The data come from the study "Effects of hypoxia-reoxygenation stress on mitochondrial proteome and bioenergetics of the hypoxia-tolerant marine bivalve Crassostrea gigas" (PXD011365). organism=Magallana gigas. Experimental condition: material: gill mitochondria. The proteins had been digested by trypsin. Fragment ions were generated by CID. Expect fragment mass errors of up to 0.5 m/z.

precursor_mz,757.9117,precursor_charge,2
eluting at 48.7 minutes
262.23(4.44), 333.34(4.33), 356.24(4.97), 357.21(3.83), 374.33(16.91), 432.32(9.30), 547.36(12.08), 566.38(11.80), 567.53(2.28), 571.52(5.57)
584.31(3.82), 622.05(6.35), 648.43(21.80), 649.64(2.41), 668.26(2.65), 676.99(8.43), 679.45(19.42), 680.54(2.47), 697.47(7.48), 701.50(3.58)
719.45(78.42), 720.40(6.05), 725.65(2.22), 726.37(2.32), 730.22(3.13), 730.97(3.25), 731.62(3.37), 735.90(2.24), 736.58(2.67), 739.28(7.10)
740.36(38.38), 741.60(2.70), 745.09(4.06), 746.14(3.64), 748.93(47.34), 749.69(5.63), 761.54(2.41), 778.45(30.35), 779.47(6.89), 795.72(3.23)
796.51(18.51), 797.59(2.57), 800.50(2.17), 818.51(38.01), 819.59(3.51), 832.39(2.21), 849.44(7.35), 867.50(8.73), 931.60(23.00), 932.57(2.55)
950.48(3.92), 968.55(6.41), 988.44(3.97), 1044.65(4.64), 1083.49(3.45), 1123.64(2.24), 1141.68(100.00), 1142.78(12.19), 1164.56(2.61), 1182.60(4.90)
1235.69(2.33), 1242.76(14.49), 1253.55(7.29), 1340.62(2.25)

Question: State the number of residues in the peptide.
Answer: Peptide length = 15 residues.

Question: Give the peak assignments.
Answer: 262.23 = y2 | 333.34 = y3 | 356.24 = b4-18 | 374.33 = b4 | 432.32 = y4 | 547.36 = y5 | 566.38 = b6-18 | 567.53 = b6-18 13C | 571.52 = y11^2 | 584.31 = b6 | 622.05 = y12^2 | 648.43 = y6 | 676.99 = y13-18^2 | 679.45 = b7-18 | 697.47 = b7 | 701.50 = y7-18 | 719.45 = y7 | 720.40 = y7 13C | 748.93 = precursor-18^2 | 778.45 = b8-18 | 796.51 = b8 | 797.59 = b8 13C | 800.50 = y8-18 | 818.51 = y8 | 819.59 = y8 13C | 867.50 = b9 | 931.60 = y9 | 932.57 = y9 13C | 968.55 = b10 | 1044.65 = y10 | 1083.49 = b11 | 1123.64 = y11-18 | 1141.68 = y11 | 1142.78 = y11 13C | 1182.60 = b12 | 1235.69 = b13-18 | 1242.76 = y12

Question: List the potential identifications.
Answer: {"SGQTPILVATDVASR": "secure"}

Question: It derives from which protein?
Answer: RNA helicase (CGI_10014473, K1QT21), residues 422 to 436.

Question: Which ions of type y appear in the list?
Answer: y2, y3, y4, y5, y6, y7, y8, y9, y10, y11 and y12.

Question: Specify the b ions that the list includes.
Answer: b4, b6, b7, b8, b9, b10, b11 and b12.

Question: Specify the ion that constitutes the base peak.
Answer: Ion y11 is the peak at m/z 1141.68: the last 11 residues (PILVATDVASR), charge 1+.